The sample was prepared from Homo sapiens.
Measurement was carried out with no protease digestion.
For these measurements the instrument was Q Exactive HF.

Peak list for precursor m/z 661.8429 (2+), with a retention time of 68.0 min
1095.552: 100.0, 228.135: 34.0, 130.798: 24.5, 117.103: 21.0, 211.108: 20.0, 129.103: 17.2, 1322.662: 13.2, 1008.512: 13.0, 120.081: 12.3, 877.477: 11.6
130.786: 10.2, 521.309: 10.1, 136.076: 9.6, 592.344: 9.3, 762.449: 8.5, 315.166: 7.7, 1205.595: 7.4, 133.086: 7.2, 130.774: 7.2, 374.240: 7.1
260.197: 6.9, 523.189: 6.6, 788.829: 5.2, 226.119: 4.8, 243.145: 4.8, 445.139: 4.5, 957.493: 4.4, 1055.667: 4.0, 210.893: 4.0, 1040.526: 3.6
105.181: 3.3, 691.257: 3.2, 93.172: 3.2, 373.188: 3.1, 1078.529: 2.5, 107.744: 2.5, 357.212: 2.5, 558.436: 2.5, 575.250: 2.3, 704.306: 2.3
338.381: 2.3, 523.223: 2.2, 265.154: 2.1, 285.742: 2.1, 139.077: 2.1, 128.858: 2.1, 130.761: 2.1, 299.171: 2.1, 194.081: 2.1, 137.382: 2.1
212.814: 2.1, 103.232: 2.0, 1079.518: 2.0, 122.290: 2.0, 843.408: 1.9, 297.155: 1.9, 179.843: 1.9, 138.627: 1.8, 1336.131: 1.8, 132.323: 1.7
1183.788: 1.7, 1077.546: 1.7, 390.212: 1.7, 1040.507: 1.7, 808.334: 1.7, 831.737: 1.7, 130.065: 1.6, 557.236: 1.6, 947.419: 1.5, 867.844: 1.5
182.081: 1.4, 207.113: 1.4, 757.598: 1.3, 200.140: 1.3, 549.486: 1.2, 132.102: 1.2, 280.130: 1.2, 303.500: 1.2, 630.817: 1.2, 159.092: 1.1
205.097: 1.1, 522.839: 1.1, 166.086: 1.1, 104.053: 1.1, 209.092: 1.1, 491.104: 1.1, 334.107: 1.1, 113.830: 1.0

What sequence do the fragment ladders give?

The precursor, m/z 661.8429 with charge state 2+, has neutral mass 1321.671 Da.

The y series goes from the C-terminus, and its starting value is water plus a proton (19.018):
y1 132.102: +113.084 = L/I
y2 260.197: +128.095 = K
y3 374.240: +114.043 = N
y4 521.309: +147.069 = F
y5 592.344: +71.035 = A
y7 762.449: +170.105 = a gap (could be A + V, or G + L/I, in either order)
y8 877.477: +115.028 = D
y9 1008.512: +131.035 = M
y10 1095.552: +87.040 = S
The whole peptide (MH+) lies 227.13 above the last y ion, matching a gap (could be A + R, or L/I + N, or Q + V, in either order)

b-ion series, N-terminus onward, starting at 1.007 (a proton):
b2 228.135: +227.128 = a gap (could be A + R, or L/I + N, or Q + V, in either order)
b3 315.166: +87.031 = S

Partial sequence: <gap 227.128>SMD<gap 170.105>AFNKL. Mass does not tell L from I, so L stands for either.

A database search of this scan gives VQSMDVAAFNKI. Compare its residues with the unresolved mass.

227.128 = VQ (calculated 227.127)
170.105 = VA (calculated 170.106)
Calculated mass 1321.670 Da; observed 1321.671 Da.

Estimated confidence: secure, 99%
Ion assignments:
132.102 y1
260.197 y2
374.240 y3
521.309 y4
592.344 y5
762.449 y7
877.477 y8
1008.512 y9
1095.552 y10
228.135 b2
315.166 b3
357.212 y3-17
1077.546 y10-18
1078.529 y10-17
1205.595 y11-18
211.108 b2-17
297.155 b3-18
200.140 a2
243.145 int(NK)
334.107 int(SMD)
390.212 int(FNK)
104.053 Imm-M
120.081 Imm-F